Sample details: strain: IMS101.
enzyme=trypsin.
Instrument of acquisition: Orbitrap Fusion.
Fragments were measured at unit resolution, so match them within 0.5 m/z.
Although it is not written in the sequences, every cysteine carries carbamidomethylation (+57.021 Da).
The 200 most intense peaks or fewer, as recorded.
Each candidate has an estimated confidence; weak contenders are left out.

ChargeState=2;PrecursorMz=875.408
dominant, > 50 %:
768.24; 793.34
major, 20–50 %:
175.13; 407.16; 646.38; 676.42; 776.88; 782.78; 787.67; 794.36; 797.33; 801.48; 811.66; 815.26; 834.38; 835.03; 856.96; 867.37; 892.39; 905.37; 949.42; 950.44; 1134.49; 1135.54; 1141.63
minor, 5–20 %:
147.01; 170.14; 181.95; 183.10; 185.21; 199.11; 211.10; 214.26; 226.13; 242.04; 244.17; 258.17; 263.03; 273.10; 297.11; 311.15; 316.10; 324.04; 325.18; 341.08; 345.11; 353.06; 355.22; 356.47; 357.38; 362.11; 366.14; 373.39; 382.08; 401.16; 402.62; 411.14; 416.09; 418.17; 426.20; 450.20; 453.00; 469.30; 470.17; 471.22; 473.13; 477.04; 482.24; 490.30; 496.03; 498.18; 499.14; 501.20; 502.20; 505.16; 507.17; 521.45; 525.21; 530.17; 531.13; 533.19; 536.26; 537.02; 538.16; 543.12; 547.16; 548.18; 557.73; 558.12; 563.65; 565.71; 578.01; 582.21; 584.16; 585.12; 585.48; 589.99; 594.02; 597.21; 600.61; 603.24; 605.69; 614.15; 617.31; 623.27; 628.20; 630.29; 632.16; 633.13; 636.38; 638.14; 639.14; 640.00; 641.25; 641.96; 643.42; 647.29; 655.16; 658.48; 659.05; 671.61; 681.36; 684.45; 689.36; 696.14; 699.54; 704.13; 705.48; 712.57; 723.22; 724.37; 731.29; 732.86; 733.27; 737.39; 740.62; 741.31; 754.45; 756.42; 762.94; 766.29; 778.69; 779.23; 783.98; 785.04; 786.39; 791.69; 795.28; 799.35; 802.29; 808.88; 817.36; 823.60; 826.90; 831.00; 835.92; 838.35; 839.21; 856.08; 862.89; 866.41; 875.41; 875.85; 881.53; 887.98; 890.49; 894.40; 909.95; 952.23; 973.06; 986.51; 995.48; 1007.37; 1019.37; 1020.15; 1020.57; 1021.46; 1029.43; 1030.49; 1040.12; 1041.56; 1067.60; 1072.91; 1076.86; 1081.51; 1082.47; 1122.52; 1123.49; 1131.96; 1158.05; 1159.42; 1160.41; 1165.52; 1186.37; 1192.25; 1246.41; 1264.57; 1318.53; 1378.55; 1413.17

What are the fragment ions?
y1 175.13 | y3 418.17 | y4 547.16 | y5 646.38 | y6 793.34 | y7 892.39 | y8 949.42 | y9 1020.57 | y10 1134.49 | y12++ 689.36 | y2-NH3 273.10 | y3-NH3 401.16 | y4-NH3 530.17 | y5-H2O 628.20 | b3-H2O 242.04 | b4-H2O 355.22 | a4 345.11 | precursor-H2O++ 866.41 | y5 iso1 647.29 | y9 iso1 1021.46 | y10 iso1 1135.54

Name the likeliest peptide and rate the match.
* DGSLNENAGVFVEQDR (firm)

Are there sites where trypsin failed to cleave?
It has none.

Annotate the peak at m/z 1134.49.
m/z 1134.49 is labelled y10, which refers to the last 10 residues (NAGVFVEQDR), charge 1+.

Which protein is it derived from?
Valine--tRNA ligase (valS, Q10YZ0), residues 304 to 319.